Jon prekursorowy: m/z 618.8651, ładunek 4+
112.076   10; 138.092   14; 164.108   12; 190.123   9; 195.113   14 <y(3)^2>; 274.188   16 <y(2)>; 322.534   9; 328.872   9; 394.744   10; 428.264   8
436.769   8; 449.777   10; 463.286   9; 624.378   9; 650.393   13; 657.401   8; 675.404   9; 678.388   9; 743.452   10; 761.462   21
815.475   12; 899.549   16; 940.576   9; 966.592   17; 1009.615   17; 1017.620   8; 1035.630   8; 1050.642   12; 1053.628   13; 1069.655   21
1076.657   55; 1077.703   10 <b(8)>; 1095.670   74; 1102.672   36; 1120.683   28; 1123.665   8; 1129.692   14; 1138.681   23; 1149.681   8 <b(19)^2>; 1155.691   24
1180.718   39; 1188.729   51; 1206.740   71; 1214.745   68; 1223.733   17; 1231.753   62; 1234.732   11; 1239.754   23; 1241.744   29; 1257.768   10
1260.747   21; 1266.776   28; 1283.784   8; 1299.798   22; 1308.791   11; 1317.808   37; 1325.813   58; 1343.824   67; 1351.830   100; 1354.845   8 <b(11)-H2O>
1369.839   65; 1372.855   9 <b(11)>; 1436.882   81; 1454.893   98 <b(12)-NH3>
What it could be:
1. (+229.16)-VLLPTRPAPPTVEQILEDVR, very likely
PTMs: a TMT 6/10/11-plex tag on the N-terminus | Mass error: -0.1 ppm

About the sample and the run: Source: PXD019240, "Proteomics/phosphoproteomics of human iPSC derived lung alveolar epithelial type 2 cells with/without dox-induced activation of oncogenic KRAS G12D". This one is from Homo sapiens. Sample conditions: strain: iPSC line with NKX2-1 GFP and SFTPC tdTomato reporters; material: iPSC-derived alveolar epithelial type 2 cells; genotype: doxycycline-inducible KRAS G12D in AAVS1; extract: whole proteome; tmt mix: doxycycline vs vehicle. Digestion was done with trypsin. Analysis was carried out on Q Exactive HF-X. Fragment m/z values are singly charged equivalents where a charge could be assigned, and as recorded otherwise.